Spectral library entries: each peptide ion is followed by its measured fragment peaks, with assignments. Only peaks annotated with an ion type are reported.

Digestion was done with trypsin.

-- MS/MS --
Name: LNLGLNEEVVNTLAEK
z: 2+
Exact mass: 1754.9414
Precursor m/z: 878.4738
#M/Z  height  ion
228.1348  342  b2
329.1752  318  y3-18
347.1870  336  y3
398.2420  272  b4
460.2708  636  y4
494.2939  272  b5-17
511.3170  676  b5
561.3174  556  y5
607.3395  559  b6-18
625.3602  299  b6
675.3660  840  y6
737.3729  510  b7-17
754.3990  260  b7
774.4313  999  y7
873.5009  480  y8
1002.5295  397  y9
1245.6498  189  y11
1528.8055  971  y14
Posterior probability: 99%

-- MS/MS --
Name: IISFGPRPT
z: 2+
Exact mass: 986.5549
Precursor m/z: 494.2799
#M/Z  height  ion
227.1719  11  b2
314.2007  34  b3
470.2656  78  y4
527.2875  226  y5
674.3563  235  y6
743.3759  55  y7-18
744.3547  11  y7-17
761.3878  999  y7
874.4779  162  y8
Posterior probability: 99%

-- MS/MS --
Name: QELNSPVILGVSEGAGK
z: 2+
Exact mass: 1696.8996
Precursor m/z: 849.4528
#M/Z  height  ion
230.1081  82  a2
258.1063  417  b2
353.1762  220  b3-18
354.1640  104  b3-17
371.1977  127  b3
485.2333  215  b4
544.2659  89  a5
548.2645  516  y6
554.2499  131  b5-18
555.2361  704  b5-17
563.8161  74  y12(2+)
572.2631  369  b5
647.3376  99  y7
655.3546  87  y14-18(2+)
704.3541  999  y8
720.8904  153  y15(2+)
750.3613  366  b7-18
751.3671  419  b7-17
817.4343  495  y9
930.5343  106  y10
1126.6329  468  y12
1213.6660  111  y13
Posterior probability: 99%